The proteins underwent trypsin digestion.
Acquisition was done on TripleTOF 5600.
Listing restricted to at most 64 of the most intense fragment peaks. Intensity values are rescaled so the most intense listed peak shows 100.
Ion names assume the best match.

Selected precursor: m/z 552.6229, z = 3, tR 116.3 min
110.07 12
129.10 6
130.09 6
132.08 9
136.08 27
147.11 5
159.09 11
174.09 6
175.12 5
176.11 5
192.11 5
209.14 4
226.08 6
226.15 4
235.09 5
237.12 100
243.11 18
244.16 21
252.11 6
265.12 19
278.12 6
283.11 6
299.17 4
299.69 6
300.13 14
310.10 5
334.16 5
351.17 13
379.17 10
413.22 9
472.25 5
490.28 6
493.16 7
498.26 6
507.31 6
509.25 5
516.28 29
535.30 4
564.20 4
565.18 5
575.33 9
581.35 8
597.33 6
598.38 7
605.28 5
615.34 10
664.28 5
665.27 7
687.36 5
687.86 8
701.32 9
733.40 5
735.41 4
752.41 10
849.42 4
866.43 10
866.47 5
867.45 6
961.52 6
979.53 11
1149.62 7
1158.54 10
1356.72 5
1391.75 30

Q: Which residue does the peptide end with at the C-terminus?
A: Lysine, i.e. K.

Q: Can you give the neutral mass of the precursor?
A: 1654.847 Da, obtained as 3 × (m/z − 1.00728).

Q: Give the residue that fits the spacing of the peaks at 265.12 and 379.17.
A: gap=114.05; residue=asparagine (N); residue mass=114.04

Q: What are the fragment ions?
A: 147.11 = y1 +K, 244.16 = y2 +P, 516.28 = y6, 615.34 = y7 +V, 752.41 = y8 +H, 979.53 = y10 +IN, 490.28 = y10²⁺, 1149.62 = y12 +GL, 575.33 = y12²⁺, 1391.75 = y14 +NQ, 265.12 = b2 +TY, 379.17 = b3 +N, 130.09 = y1-NH3, 226.15 = y2-H2O, 597.33 = y7-H2O, 299.17 = y7-H2O²⁺, 849.42 = y9-NH3, 961.52 = y10-H2O, 687.36 = y14-H2O²⁺, 687.86 = y14-NH3²⁺, 237.12 = a2, 351.17 = a3, 243.11 = int(NQ), 252.11 = int(NH), 300.13 = int(NQG), 413.22 = int(NQGL), 110.07 = imm(H), 136.08 = imm(Y)

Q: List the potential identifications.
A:
1) TYNQGLINHVGGGTPK	0.99

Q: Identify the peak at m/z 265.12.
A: The ion b2 accounts for m/z 265.12: the first 2 residues (TY), charge 1+.

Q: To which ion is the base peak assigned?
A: At m/z 237.12: a2, corresponding to the first 2 residues (TY), charge 1+, minus CO.

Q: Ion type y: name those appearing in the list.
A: y1, y2, y6, y7, y8, y10, y12 and y14.

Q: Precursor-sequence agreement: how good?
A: Computed m/z 552.6215, giving +2.5 ppm error.